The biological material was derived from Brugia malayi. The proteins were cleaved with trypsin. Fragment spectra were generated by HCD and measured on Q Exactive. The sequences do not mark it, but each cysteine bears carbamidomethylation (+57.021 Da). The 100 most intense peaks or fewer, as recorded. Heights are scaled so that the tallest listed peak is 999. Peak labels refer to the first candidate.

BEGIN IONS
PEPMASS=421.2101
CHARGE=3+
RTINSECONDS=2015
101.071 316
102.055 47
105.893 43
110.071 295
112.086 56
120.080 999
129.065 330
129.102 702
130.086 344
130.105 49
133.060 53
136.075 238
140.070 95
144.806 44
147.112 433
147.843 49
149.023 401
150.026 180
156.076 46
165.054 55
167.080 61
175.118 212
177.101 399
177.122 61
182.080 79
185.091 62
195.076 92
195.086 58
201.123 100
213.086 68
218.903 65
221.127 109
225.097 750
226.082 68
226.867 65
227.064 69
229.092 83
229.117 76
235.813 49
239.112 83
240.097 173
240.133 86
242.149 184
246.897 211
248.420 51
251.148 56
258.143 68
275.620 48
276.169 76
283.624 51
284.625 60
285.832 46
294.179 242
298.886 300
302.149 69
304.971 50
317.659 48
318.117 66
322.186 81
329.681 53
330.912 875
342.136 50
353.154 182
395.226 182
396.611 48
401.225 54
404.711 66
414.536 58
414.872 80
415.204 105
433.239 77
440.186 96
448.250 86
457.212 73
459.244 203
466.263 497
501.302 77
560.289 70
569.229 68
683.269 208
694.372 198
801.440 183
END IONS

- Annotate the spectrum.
  147.11 y1 +K; 294.18 y2 +F; 395.23 y3 +T; 466.26 y4 +A; 694.37 y6 +DL; 225.10 b2 +SH; 353.15 b3 +Q; 440.19 b4 +S; 284.63 b5++ +Q; 683.27 b6 +D; 342.14 b6++; 129.10 y1-H2O; 130.09 y1-NH3; 276.17 y2-H2O; 448.25 y4-H2O; 275.62 b5-H2O++; 415.20 prec-H2O+++; 433.24 int LATF; 101.07 immonium Q; 110.07 immonium H; 120.08 immonium F; 130.11 y1-H2O isotope

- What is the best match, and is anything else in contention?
    SHQSQDLATFK, probability 0.99

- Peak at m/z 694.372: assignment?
  It is y6 at m/z 694.372: the last 6 residues (DLATFK), charge 1+.

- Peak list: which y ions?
  y1, y2, y3, y4 and y6.

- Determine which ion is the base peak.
  It is immonium F at m/z 120.080: the immonium ion of phenylalanine.

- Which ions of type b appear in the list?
  b2, b3, b4, b5 and b6.